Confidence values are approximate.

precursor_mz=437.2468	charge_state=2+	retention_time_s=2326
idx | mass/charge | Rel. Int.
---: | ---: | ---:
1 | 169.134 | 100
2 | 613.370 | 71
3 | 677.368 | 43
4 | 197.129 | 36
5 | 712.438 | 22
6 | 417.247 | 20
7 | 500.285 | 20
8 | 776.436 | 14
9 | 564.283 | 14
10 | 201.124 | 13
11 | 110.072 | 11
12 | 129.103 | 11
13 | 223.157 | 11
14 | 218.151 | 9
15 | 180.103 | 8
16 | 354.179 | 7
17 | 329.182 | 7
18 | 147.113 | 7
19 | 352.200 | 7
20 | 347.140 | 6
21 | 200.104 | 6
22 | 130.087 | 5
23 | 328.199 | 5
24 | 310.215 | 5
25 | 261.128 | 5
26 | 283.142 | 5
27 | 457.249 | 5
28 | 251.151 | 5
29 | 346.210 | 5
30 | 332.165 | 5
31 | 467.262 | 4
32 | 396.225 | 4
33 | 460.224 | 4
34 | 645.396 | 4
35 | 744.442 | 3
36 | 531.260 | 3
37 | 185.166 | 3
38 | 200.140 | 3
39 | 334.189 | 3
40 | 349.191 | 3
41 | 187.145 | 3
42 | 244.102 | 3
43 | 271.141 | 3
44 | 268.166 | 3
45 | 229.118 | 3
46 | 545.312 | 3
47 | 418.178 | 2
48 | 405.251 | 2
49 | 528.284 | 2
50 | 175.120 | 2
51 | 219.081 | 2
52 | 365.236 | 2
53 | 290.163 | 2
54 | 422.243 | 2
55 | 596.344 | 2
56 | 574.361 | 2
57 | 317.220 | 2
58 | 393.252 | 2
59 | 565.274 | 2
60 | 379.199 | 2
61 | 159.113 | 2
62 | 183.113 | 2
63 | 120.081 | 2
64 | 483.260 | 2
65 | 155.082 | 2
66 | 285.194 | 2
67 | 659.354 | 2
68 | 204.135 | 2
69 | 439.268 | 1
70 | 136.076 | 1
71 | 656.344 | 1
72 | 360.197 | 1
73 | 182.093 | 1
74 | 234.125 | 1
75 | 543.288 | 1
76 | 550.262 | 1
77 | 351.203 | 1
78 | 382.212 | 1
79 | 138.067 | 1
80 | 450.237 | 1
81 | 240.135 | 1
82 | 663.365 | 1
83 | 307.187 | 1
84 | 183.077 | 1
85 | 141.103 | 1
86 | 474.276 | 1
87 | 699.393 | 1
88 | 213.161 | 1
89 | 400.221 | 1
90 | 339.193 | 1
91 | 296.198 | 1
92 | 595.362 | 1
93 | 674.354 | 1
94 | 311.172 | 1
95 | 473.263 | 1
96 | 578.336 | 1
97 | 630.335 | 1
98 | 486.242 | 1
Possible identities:
1. PVLM[Oxidation]AQAK (near certain)
Modifications: oxidation on M4
Theoretical neutral mass: 872.4790 Da
Error: +0.1 ppm
Backbone bonds with an ion: 7 of 7
Observed mass: 872.479 Da
Residues whose order the peaks leave open: none
Fragment annotation:
129.10: y1-H2O
130.09: y1-NH3
147.11: y1
169.13: a2
185.17: int. VL-CO
197.13: b2
200.10: int. AQ
200.14: y2-H2O
201.12: y2-NH3
213.16: int. VL
218.15: y2
219.08: int. M[Oxidation]A
261.13: int. LM[Oxidation]
271.14: int. AQA
310.22: b3
328.20: y3-H2O
329.18: y3-NH3
332.17: int. LM[Oxidation]A
346.21: y3
347.14: int. M[Oxidation]AQ
360.20: int. VLM[Oxidation]
393.25: b4-CH4SO
400.22: y4-NH3
405.25: parent-CH4SO(2+)
417.25: y4
418.18: int. M[Oxidation]AQA
457.25: b4
460.22: int. LM[Oxidation]AQ
500.29: y5-CH4SO
528.28: b5
564.28: y5
613.37: y6-CH4SO
656.34: b6
677.37: y6
712.44: y7-CH4SO
776.44: y7

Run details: This sample is of Homo sapiens origin. Fragmentation method: HCD.